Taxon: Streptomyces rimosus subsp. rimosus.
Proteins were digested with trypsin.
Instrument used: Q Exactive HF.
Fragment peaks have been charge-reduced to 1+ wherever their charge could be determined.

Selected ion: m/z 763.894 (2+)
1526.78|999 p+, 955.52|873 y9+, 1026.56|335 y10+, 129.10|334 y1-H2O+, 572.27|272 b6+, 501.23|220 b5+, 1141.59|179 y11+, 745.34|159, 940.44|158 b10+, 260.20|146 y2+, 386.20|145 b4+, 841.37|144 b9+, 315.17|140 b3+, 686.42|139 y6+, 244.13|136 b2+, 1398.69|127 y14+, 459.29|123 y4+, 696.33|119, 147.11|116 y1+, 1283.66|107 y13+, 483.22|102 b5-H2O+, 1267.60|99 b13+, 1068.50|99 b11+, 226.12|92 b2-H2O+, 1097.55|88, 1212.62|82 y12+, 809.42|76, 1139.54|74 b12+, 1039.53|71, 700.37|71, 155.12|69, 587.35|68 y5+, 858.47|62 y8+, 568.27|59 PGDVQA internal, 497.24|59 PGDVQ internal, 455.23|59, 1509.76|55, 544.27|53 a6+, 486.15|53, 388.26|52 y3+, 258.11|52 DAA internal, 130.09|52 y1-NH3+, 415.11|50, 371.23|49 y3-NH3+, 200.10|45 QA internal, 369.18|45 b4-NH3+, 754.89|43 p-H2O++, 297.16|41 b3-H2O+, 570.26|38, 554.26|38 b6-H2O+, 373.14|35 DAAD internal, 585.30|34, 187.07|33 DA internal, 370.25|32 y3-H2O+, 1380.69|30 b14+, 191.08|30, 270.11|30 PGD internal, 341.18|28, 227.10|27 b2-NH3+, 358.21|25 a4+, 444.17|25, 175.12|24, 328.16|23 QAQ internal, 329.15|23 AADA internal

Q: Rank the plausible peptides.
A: KDAADAPGDVQAQIK (confidence 0.99)